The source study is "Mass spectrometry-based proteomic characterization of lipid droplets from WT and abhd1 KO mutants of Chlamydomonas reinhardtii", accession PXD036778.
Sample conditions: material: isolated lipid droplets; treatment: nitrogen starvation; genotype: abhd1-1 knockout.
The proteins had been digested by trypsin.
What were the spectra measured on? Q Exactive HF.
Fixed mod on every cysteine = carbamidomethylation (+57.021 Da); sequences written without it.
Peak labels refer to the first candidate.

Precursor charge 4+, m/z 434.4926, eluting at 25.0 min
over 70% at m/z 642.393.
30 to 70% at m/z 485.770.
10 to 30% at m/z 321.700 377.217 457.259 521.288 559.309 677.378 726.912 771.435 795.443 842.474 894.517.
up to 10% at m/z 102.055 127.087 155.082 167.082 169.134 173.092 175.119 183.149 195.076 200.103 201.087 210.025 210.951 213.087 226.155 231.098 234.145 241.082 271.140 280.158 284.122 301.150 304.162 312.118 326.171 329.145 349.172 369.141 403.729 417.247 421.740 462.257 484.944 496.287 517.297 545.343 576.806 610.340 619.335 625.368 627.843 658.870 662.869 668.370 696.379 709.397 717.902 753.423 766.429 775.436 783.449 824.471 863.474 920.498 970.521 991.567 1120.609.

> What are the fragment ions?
{"234.15": "y2 +SK", "349.17": "y3 +N[+0.9840]", "462.26": "y4 +I", "559.31": "y5 +P", "280.16": "y5^2", "627.84": "y11^2", "677.38": "y12^2 +V", "726.91": "y13^2 +V", "484.94": "y13^3", "775.44": "y14^2 +P", "517.30": "y14^3", "619.34": "y11-NH3^2", "668.37": "y12-H2O^2", "717.90": "y13-H2O^2", "766.43": "y14-H2O^2", "795.44": "y15-NH3^2", "326.17": "internal PIN[+0.9840]", "102.06": "E immonium"}

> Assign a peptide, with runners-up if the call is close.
{"AGGPVVRPQEGKPIN[+0.9840]SK": 0.98}

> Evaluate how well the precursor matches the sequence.
The calculated value is m/z 434.4929, and the resulting error is -0.7 ppm.

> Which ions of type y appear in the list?
y2, y3, y4, y5, y11, y12, y13 and y14.

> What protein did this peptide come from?
GTP-binding protein YPTC1 (YPTC1, Q39571), residues 182 to 198.